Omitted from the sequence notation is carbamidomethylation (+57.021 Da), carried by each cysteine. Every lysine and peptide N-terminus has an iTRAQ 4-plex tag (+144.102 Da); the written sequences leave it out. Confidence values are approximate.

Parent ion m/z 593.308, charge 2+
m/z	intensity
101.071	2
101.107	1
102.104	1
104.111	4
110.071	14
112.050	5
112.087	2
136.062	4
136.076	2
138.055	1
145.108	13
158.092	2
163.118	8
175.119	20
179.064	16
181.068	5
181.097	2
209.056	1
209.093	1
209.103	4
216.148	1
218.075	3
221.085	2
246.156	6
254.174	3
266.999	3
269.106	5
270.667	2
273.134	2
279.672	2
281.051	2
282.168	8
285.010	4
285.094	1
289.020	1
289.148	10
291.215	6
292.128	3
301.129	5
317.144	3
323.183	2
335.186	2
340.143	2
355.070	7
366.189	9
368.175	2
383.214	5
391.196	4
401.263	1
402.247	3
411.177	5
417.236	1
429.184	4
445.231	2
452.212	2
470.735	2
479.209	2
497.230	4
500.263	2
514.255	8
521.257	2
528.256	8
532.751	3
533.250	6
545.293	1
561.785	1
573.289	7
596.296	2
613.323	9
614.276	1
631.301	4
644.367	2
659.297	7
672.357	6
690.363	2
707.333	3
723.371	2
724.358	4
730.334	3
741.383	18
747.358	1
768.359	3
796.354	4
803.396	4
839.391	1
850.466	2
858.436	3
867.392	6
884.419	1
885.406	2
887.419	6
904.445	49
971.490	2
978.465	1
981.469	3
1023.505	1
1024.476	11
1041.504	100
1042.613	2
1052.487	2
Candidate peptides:
- HYQVMHAR 0.99
Cleavages seen: 7 of 7
Protein match: Epididymis-specific alpha-mannosidase (Man2b2, O54782)
Observed mass: 1184.601 Da
Order taken from the database: none
Peak labels:
y7 904.445
y1 175.119
y6 741.383
imm. H 110.071
tag ion 145.108
y3-NH3 366.189
y5 613.323
b1 282.168
y4 514.255
b3 573.289
b4 672.357
y7-NH3 887.419
y2 246.156
y3 383.214
y6-NH3 724.358
b5 803.396
y4-NH3 497.230
internal YQV 391.196
a1 254.174
y5-NH3 596.296
internal VMH 368.175
y1-NH3 158.092
b2 445.231
a4 644.367
imm. Y 136.076
b6²⁺ 470.735
internal MHA 340.143
imm. Q 101.071
imm. R-NH3 112.087
a2 417.236
a3 545.293

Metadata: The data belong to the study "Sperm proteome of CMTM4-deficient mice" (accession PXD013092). Biological source: Mus musculus. Sample details: material: sperm; itraq mix: Cmtm4 knockout and wild type. Digestion was done with trypsin. These spectra were measured on Q Exactive.